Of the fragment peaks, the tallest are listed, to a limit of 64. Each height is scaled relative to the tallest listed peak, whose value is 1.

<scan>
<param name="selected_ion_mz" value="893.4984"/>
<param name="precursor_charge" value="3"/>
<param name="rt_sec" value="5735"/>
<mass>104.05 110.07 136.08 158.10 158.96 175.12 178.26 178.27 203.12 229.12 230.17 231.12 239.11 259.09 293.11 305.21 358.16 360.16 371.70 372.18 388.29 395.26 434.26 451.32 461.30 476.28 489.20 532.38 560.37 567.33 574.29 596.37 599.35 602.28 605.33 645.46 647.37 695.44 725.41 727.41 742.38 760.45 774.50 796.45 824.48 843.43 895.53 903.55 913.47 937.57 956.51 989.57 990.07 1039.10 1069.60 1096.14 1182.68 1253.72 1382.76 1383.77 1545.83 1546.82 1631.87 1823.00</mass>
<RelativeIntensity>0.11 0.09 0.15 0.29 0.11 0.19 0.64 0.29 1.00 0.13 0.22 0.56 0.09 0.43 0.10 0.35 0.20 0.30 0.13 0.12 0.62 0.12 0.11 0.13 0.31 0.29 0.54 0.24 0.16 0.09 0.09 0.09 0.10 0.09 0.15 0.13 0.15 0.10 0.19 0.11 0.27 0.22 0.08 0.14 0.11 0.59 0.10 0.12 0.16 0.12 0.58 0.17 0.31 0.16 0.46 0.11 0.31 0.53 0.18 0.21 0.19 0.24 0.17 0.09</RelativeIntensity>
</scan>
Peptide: MVEEIVK[TMTpro]YEALLLTHETSIR
Estimated probability: 99%
Precursor mass error: +1.8 ppm | Matched intensity: 70% | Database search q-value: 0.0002 | Source protein: Fibrinogen gamma chain (Fgg, Q8VCM7) | Protein's organism: Mus musculus | Order taken from the database: M1-V2, T17-I19
Annotated peaks:
104.05  imm. M
110.07  imm. H
136.08  imm. Y
175.12  y1
203.12  a2
229.12  int(VE)
231.12  b2
239.11  int(TH)
259.09  int(EE)
293.11  int(YE)
305.21  whole tag
358.16  int(VEE)
360.16  b3
371.70  y6^2
372.18  int(EEI)
476.28  y4
489.20  b4
532.38  int(VK[TMTpro])
567.33  b7^2
574.29  a5
596.37  int(K[TMTpro]Y)
602.28  b5
605.33  y5
645.46  int(IVK[TMTpro])
695.44  int(VK[TMTpro]Y)
725.41  int(K[TMTpro]YE)
742.38  y6
774.50  int(EIVK[TMTpro])
796.45  int(K[TMTpro]YEA)
824.48  int(VK[TMTpro]YE)
843.43  y7
956.51  y8
989.57  y14^2
990.07  y14^2 13C
1039.10  y15^2
1069.60  y9
1182.68  y10
1253.72  y11
1382.76  y12
1383.77  y12 13C
1545.83  y13
1546.82  y13 13C

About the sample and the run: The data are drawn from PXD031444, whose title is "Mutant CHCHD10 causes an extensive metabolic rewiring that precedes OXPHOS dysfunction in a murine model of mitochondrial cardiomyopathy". Species sampled: Mus musculus. Experimental condition: material: heart. Enzyme used for proteolysis: trypsin. Tandem mass spectra were obtained on Orbitrap Fusion Lumos by means of HCD fragmentation.